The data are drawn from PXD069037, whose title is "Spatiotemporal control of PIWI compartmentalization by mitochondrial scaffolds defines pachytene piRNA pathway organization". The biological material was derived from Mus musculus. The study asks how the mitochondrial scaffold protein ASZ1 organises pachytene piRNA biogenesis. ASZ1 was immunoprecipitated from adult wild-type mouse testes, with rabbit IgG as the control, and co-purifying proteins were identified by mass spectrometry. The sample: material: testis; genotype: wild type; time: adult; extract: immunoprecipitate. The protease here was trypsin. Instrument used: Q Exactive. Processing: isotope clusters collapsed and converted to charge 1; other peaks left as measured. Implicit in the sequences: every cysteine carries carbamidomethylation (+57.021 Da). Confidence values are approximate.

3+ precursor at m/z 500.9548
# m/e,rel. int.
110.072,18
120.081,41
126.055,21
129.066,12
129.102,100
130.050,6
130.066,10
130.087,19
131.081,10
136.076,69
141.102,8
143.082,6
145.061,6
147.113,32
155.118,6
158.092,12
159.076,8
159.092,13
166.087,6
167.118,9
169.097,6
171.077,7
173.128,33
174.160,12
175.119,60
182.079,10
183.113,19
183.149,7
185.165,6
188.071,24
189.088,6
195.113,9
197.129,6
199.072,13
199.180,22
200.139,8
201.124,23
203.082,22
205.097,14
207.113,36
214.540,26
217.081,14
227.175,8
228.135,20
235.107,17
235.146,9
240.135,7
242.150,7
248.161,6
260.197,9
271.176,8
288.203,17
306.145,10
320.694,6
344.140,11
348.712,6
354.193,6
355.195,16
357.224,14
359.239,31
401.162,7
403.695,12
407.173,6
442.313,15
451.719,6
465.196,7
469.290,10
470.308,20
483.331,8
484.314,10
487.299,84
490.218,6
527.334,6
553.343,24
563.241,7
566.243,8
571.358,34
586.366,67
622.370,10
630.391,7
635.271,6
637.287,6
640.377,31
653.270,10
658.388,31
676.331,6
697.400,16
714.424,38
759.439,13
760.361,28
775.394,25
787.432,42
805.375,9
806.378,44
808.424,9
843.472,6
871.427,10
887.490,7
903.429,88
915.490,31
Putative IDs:
* RLSLTSEQVQALR [99%]
PTMs: none; Theoretical neutral mass: 1499.8420 Da; Explained intensity: 34%; Backbone bonds with an ion: 10 of 12; Protein: Protein FAM186A (FAM186A, Q9D9R9); Position in protein: 1386-1398; Neutral mass: 1499.843 Da; Order not fixed by the main ion series: R1-S3
Labelled peaks: 158.092 -> y1-17 | 175.119 -> y1 | 271.176 -> y2-17 | 288.203 -> y2 | 320.694 -> b6-18^2 | 357.224 -> b3 | 359.239 -> y3 | 442.313 -> a4 | 469.290 -> y4-18 | 470.308 -> b4 | 487.299 -> y4 | 553.343 -> b5-18 | 571.358 -> b5 | 586.366 -> y5 | 630.391 -> a6 | 640.377 -> b6-18 | 658.388 -> b6 | 697.400 -> y6-17 | 714.424 -> y6 | 759.439 -> a7 | 787.432 -> b7 | 843.472 -> y7 | 887.490 -> a8 | 915.490 -> b8